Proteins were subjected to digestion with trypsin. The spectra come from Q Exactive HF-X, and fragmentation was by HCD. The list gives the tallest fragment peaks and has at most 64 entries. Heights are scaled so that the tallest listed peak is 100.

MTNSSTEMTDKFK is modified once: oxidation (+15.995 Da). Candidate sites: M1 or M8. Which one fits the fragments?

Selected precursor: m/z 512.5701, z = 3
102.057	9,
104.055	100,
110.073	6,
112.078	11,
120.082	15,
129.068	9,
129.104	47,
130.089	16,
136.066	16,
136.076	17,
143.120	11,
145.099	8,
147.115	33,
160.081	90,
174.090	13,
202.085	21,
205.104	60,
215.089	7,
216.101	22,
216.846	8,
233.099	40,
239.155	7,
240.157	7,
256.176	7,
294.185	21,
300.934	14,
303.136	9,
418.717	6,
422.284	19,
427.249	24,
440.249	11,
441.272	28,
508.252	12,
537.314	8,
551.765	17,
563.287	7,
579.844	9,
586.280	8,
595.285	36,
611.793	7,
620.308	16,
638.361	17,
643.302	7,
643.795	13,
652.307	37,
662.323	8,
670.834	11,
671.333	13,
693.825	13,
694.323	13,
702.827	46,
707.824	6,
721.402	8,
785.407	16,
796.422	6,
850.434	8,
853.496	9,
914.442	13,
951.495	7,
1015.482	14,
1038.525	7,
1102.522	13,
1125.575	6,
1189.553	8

The modification must be on M8, not on M1, to fit b2 at 233.099, y11 2+ at 652.307 and y12 2+ at 702.827. Localized to M8: MTNSSTEM(+15.99)TDKFK.

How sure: 99%
Ions assigned:
m/z 102.057: imm(E)
m/z 104.055: imm(M)
m/z 120.082: imm(F)
m/z 129.104: y1-H2O
m/z 130.089: y1-NH3
m/z 147.115: y1
m/z 174.090: internal-NS-CO
m/z 202.085: internal-NS
m/z 205.104: a2
m/z 215.089: b2-H2O
m/z 216.101: internal-TN
m/z 233.099: b2
m/z 294.185: y2
m/z 303.136: internal-TNS
m/z 422.284: y3
m/z 508.252: y8 2+
m/z 537.314: y4
m/z 551.765: y9 2+
m/z 563.287: y10-CH4SO 2+
m/z 586.280: y10-H2O 2+
m/z 595.285: y10 2+
m/z 620.308: y11-CH4SO 2+
m/z 638.361: y5
m/z 643.302: y11-H2O 2+
m/z 643.795: y11-NH3 2+
m/z 652.307: y11 2+
m/z 670.834: y12-CH4SO 2+
m/z 671.333: y12-CH4SO 2+ 13C
m/z 693.825: y12-H2O 2+
m/z 694.323: y12-NH3 2+
m/z 702.827: y12 2+
m/z 721.402: y6-CH4SO
m/z 785.407: y6
m/z 914.442: y7
m/z 951.495: y8-CH4SO
m/z 1015.482: y8
m/z 1038.525: y9-CH4SO
m/z 1102.522: y9
m/z 1189.553: y10